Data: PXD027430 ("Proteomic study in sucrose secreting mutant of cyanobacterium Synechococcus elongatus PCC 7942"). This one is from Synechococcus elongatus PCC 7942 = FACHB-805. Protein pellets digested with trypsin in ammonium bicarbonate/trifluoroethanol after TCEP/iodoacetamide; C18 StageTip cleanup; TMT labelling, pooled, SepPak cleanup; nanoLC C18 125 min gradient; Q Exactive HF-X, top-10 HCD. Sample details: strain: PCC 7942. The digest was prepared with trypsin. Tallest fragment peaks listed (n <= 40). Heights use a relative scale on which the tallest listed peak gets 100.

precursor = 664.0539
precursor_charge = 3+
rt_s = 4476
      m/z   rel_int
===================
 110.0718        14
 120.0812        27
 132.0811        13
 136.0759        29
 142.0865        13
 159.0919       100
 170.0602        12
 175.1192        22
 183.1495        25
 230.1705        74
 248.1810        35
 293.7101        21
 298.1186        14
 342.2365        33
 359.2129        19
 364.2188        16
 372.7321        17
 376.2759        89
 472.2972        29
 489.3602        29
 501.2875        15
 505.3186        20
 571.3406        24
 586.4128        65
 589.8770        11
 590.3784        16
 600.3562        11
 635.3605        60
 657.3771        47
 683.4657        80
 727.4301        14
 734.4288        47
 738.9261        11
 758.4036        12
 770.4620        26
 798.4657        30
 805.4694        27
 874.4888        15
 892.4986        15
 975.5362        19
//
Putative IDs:
#1 [+229.1629]-ELYVASTWQPPIK[+229.1629], probability 0.99
Modifications: a TMT 6/10/11-plex tag on the N-terminus and a TMT 6/10/11-plex tag on K13 | Formula: C89[13C]8H150N18[15N]2O24 | Calculated mass: 1989.1341 Da | Explained intensity: 63% | Bond coverage: 10 of 12 | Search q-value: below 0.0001
Ions assigned: Y immonium at 136.0759; W immonium at 159.0919; tag ion at 230.1705; y3++ at 293.7101; y4++ at 342.2365; b1 at 359.2129; y1 at 376.2759; b2 at 472.2972; y2 at 489.3602; y3 at 586.4128; b3 at 635.3605; y4 at 683.4657; b4 at 734.4288; b5 at 805.4694; b6-H2O at 874.4888; b6 at 892.4986; b7-H2O at 975.5362